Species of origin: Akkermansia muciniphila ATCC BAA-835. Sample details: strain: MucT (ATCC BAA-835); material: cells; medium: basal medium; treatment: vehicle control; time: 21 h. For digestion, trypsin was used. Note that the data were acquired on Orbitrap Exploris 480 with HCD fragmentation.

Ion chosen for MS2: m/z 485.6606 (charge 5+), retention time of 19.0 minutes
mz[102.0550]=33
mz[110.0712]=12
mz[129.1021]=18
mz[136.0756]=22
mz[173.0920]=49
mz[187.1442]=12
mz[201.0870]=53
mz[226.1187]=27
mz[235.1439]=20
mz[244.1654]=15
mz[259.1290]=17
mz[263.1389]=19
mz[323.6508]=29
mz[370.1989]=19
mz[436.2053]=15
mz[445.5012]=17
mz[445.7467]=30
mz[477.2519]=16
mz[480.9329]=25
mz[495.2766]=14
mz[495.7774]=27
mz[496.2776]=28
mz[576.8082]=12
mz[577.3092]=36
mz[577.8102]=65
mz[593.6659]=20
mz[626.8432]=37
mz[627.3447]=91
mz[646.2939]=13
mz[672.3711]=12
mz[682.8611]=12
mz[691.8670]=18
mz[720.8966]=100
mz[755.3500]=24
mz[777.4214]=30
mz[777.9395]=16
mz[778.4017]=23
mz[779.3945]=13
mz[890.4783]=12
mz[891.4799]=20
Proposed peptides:
  HLHEEPQIPNYRPHYKLPR	90%
Modified residues: none | Monoisotopic mass: 2423.2611 Da | Precursor error: +2.3 ppm | Matched intensity: 30% | Cleavages seen: 5 of 18 | Protein match: Methionine aminopeptidase (map, B2UQN2) | Protein positions: 176-194 | Species: Akkermansia muciniphila | Observed mass: 2423.267 Da | Order taken from the database: H1-E4, P6-Q7, N10-R19
Ion assignments:
mz[102.0550]=33 immonium E
mz[110.0712]=12 immonium H
mz[129.1021]=18 unknown
mz[136.0756]=22 immonium Y
mz[173.0920]=49 unknown
mz[187.1442]=12 unknown
mz[201.0870]=53 unknown
mz[226.1187]=27 unknown
mz[235.1439]=20 unknown
mz[244.1654]=15 unknown
mz[259.1290]=17 b4 2+
mz[263.1389]=19 unknown
mz[323.6508]=29 b5 2+
mz[370.1989]=19 b3-H2O
mz[436.2053]=15 b7 2+
mz[445.5012]=17 unknown
mz[445.7467]=30 unknown
mz[477.2519]=16 unknown
mz[480.9329]=25 y11 3+
mz[495.2766]=14 unknown
mz[495.7774]=27 unknown
mz[496.2776]=28 unknown
mz[576.8082]=12 unknown
mz[577.3092]=36 unknown
mz[577.8102]=65 unknown
mz[593.6659]=20 y14 3+
mz[626.8432]=37 unknown
mz[627.3447]=91 unknown
mz[646.2939]=13 b5
mz[672.3711]=12 y10 2+
mz[682.8611]=12 unknown
mz[691.8670]=18 unknown
mz[720.8966]=100 y11 2+
mz[755.3500]=24 unknown
mz[777.4214]=30 unknown
mz[777.9395]=16 unknown
mz[778.4017]=23 unknown
mz[779.3945]=13 unknown
mz[890.4783]=12 unknown
mz[891.4799]=20 unknown